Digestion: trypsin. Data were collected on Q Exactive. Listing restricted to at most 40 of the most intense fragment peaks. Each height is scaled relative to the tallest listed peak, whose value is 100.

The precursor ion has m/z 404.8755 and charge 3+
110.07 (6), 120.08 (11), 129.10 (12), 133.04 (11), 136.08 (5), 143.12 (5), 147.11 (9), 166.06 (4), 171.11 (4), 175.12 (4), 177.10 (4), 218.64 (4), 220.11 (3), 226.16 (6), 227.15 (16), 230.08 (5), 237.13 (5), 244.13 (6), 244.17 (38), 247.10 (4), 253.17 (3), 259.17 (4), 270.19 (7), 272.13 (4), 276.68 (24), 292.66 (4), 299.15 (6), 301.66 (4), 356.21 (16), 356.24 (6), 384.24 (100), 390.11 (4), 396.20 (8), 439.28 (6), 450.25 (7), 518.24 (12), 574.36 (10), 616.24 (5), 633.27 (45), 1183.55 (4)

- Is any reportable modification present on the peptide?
  Yes. Modification(s): carbamidomethylation on C8.

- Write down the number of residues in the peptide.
  10 residues.

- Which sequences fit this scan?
  IRNPVDNC(cam)PK
Probability: 99%
Runners-up: none found

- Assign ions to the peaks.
  129.10 is y1-H2O; 133.04 is immonium C(cam); 147.11 is y1; 226.16 is y2-H2O; 230.08 is internal DN; 244.17 is y2; 253.17 is b2-NH3; 270.19 is b2; 356.24 is a3; 384.24 is b3; 390.11 is internal DNC(cam); 518.24 is y4; 616.24 is y5-NH3; 633.27 is y5

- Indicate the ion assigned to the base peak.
  It is b3 at m/z 384.24: the first 3 residues (IRN), charge 1+.